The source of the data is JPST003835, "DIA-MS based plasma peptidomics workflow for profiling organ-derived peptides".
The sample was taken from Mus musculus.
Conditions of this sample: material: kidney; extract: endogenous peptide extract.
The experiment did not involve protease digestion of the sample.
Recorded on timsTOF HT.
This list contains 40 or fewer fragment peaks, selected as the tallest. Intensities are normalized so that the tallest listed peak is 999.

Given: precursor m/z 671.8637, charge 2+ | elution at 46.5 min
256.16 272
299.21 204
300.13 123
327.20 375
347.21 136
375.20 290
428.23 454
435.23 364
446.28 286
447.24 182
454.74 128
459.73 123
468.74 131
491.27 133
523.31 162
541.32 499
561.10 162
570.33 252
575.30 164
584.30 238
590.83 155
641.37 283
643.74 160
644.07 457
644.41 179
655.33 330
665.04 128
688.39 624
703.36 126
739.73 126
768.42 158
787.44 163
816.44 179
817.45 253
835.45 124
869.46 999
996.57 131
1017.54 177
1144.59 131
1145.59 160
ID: VVGAFPMAKLFY [0.99]
Mods: none | Molecular formula: C67H99N13O14S | Monoisotopic mass: 1341.7155 Da | Mass error: -2.0 ppm | Explained intensity: 50% | Bond coverage: 6 of 11 | Source protein: Optic atrophy 3 protein homolog (Opa3, Q505D7) | Protein's organism: Mus musculus | Measured neutral mass: 1341.713 Da | Residues whose order the peaks leave open: P6-M7, K9-Y12
Labelled peaks:
570.33	y4
641.37	y5
869.46	y7
435.23	y7 2+
1144.59	y10
256.16	b3
327.20	b4
996.57	b10-H2O
375.20	internal VGAF
428.23	internal PMAK
541.32	internal PMAKL
688.39	internal PMAKLF
1145.59	y10 iso1